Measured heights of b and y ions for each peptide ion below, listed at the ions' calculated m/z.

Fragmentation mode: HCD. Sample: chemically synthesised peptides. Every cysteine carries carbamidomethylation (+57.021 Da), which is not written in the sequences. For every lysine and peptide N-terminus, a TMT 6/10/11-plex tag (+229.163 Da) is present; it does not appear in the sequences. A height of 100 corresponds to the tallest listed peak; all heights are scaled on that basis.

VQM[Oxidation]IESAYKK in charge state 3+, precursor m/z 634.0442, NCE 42
329.239; 100 = b1
367.270; 6 = y2++
376.276; 58 = y1
448.802; 13 = y3++
457.297; 74 = b2
484.321; 21 = y4++
527.837; 28 = y5++
592.358; 16 = y6++
604.333; 6 = b3
648.900; 12 = y7++
717.417; 5 = b4
733.534; 15 = y2
896.597; 11 = y3
967.634; 5 = y4
1054.666; 10 = y5
1183.709; 8 = y6
1524.850; 9 = b9

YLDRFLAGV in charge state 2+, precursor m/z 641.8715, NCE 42
118.086; 31 = y1
175.108; 59 = y2
246.145; 15 = y3
389.226; 80 = b4++
393.234; 77 = b1
462.761; 18 = b5++
506.318; 69 = b2
519.303; 17 = b6++
554.821; 11 = b7++
583.332; 11 = b8++
621.345; 100 = b3
662.398; 76 = y6
777.425; 10 = y7
890.509; 20 = y8
924.514; 7 = b5

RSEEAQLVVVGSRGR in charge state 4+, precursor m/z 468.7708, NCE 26
175.119; 22 = y1
193.639; 11 = b1++
232.140; 7 = y2
237.155; 9 = b2++
266.651; 11 = y5++
301.677; 50 = b3++
314.866; 2 = y9+++
316.185; 26 = y6++
365.720; 35 = y7++
366.198; 35 = b4++
381.232; 9 = y11+++
401.716; 17 = b5++
415.254; 63 = y8++
465.746; 57 = b6++
471.796; 48 = y9++
475.274; 7 = y4
522.288; 100 = b7++
532.295; 22 = y5
535.825; 30 = y10++
547.648; 4 = b13+++
566.655; 7 = b14+++
571.344; 41 = y11++
571.822; 87 = b8++
621.356; 48 = b9++
631.363; 9 = y6
635.865; 17 = y12++
700.386; 4 = y13++
730.432; 7 = y7

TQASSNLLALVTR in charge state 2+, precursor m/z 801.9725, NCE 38
175.119; 97 = y1
276.167; 26 = y2
331.218; 93 = b1
375.235; 20 = y3
459.276; 75 = b2
488.319; 17 = y4
530.314; 46 = b3
559.356; 22 = y5
617.346; 32 = b4
672.440; 20 = y6
704.378; 20 = b5
785.524; 15 = y7
818.421; 100 = b6
899.567; 11 = y8
931.505; 77 = b7
986.599; 20 = y9
1044.589; 41 = b8
1073.631; 44 = y10
1115.626; 52 = b9
1144.668; 51 = y11
1228.710; 22 = b10
1272.727; 53 = y12
1327.778; 5 = b11

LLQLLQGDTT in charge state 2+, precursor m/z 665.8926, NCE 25
120.066; 5 = y1
221.113; 38 = y2
343.254; 5 = b1
393.162; 3 = y4
456.338; 14 = b2
521.220; 23 = y5
584.397; 35 = b3
634.304; 5 = y6
697.481; 81 = b4
810.565; 100 = b5
938.624; 76 = b6
995.645; 18 = b7
1110.672; 37 = b8

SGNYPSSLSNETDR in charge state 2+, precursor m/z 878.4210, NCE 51
175.119; 100 = y1
290.146; 9 = y2
317.202; 36 = b1
374.224; 37 = b2
391.194; 12 = y3
488.267; 100 = b3
520.236; 3 = y4
634.279; 4 = y5
651.330; 42 = b4
721.311; 2 = y6
748.383; 2 = b5
834.395; 2 = y7
835.415; 5 = b6
921.427; 1 = y8
922.447; 4 = b7
1008.459; 1 = y9
1105.512; 2 = y10

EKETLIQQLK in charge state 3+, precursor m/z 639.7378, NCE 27
358.739; 3 = b2++
359.213; 2 = b1
373.242; 6 = y4++
376.276; 39 = y1
423.260; 11 = b3++
429.784; 2 = y5++
473.784; 23 = b4++
489.360; 38 = y2
530.326; 65 = b5++
586.868; 100 = b6++
617.418; 42 = y3
650.897; 91 = b7++
714.927; 47 = b8++
745.477; 43 = y4
771.469; 24 = b9++
780.000; 5 = y9++
858.561; 14 = y5
971.645; 3 = y6
1059.645; 5 = b5
1072.693; 3 = y7
1172.729; 7 = b6

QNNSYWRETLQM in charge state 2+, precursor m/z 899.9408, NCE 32
278.117; 12 = y2
358.229; 38 = b1
472.272; 12 = b2
589.799; 25 = b7++
654.320; 12 = b8++
673.347; 12 = b4
704.844; 25 = b9++
761.386; 38 = b10++
825.415; 100 = b11++
836.410; 38 = b5
1022.489; 12 = b6
1441.653; 12 = y11

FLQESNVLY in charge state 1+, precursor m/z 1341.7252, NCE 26
377.239; 6 = b1
490.323; 10 = b2
618.381; 16 = b3
747.424; 27 = b4
834.456; 17 = b5
852.410; 1 = y7
948.499; 47 = b6
965.494; 1 = y8
1047.567; 100 = b7
1160.651; 87 = b8

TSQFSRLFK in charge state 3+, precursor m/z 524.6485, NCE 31
262.176; 5 = y2++
318.718; 1 = y3++
331.218; 19 = b1
376.276; 81 = y1
396.768; 7 = y4++
418.250; 23 = b2
440.284; 7 = y5++
468.759; 49 = b6++
513.819; 7 = y6++
523.344; 100 = y2